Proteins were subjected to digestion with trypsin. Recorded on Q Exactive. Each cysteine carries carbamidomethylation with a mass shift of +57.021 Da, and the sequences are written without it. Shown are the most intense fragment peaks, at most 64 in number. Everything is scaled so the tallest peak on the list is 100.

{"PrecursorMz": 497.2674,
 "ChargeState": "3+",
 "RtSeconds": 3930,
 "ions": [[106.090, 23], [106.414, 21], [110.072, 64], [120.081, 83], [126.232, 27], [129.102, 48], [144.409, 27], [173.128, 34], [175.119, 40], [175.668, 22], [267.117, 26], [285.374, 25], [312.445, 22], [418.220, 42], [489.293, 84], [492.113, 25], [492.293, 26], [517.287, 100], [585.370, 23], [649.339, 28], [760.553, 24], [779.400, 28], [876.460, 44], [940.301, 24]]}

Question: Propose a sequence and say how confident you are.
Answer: RFNVPPSAEFVAR
Probability correct: 99%

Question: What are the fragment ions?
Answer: y1 (175.119) | y4 (492.293) | y7 (779.400) | y8 (876.460) | b3 (418.220) | b4 (517.287) | b12-H2O^2+ (649.339) | a4 (489.293) | imm F (120.081)

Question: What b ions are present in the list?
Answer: b3 and b4.

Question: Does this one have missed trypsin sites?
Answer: Uncut after R1; total 1.